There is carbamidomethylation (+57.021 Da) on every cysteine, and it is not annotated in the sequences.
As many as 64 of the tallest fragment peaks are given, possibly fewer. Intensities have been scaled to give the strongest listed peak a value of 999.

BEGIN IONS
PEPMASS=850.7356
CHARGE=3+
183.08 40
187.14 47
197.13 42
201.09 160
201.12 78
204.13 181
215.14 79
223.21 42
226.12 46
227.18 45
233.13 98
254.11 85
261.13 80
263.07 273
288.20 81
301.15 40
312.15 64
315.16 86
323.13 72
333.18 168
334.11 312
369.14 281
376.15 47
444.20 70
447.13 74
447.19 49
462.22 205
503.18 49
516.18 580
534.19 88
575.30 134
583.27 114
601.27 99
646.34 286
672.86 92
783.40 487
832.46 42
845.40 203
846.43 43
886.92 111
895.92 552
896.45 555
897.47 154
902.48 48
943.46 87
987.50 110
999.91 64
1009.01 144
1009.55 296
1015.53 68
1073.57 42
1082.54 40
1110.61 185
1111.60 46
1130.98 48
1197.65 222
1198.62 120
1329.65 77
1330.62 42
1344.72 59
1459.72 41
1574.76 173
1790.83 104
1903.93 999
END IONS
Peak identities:
204.13  y2
333.18  y3
462.22  y4
575.30  y5
646.34  y6
783.40  y7
1110.61  y10
1197.65  y11
1344.72  y12
672.86  y12(2+)
1459.72  y13
1574.76  y14
845.40  y15(2+)
1790.83  y16
895.92  y16(2+)
1903.93  y17
1009.01  y18(2+)
1082.54  y19(2+)
201.09  b2
534.19  b5
315.16  y3-H2O
444.20  y4-H2O
886.92  y16-H2O(2+)
943.46  y17-H2O(2+)
183.08  b2-H2O
254.11  b3-H2O
369.14  b4-H2O
516.18  b5-H2O
187.14  int(LT-CO)
197.13  int(LT-H2O)
215.14  int(LT)
227.18  int(IL)
233.13  int(M[+15.9949]I-CO)
261.13  int(M[+15.9949]I)
263.07  int(DM[+15.9949])
334.11  int(ADM[+15.9949])
376.15  int(DM[+15.9949]I)
447.13  int(TDDD)
Rank 1: EAADM[+15.9949]ILTDDDFSTILHAIEEGK (0.99)
Formula: C109H172N26O42S
Bond coverage: 17 of 22
Source protein: Calcium-transporting ATPase (SMACR_04567, A0A8S8ZYV1)
Order not fixed by the main ion series: E1-A2, A3-D4, T14-L16, G22-K23

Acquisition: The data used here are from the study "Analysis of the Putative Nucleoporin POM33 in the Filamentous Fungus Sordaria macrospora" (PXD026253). Sample source (organism): Sordaria macrospora. Digestion of the proteins employed trypsin. MS/MS acquired on Q Exactive HF. Fragment peaks have been charge-reduced to 1+ wherever their charge could be determined.